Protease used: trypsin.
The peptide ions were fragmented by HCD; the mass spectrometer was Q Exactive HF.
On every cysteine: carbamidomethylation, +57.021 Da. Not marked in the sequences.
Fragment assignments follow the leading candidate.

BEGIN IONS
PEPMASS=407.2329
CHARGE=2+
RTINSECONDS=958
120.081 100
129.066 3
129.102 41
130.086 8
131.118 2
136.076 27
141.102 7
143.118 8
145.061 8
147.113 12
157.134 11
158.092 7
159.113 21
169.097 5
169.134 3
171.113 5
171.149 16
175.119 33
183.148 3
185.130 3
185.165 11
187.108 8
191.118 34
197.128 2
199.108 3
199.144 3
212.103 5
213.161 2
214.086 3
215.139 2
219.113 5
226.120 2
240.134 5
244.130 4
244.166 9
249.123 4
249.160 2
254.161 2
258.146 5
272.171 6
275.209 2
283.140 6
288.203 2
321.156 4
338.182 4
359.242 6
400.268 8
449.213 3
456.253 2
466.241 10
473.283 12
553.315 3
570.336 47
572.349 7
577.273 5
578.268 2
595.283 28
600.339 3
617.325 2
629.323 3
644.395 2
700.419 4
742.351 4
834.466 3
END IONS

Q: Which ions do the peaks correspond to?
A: {"y1": 175.119, "y2": 288.203, "y3": 359.242, "y4": 473.283, "y5": 570.336, "b2": 145.061, "b3": 244.130, "y1-NH3": 158.092, "y4-NH3": 456.253, "y5-NH3": 553.315, "b3-H2O": 226.120, "PNA internal": 283.140}

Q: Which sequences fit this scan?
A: SGVPNAIR 99%

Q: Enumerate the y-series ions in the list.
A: y1, y2, y3, y4 and y5.

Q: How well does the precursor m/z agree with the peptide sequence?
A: Taking 407.2325 as the calculated m/z, the error equals +1.0 ppm.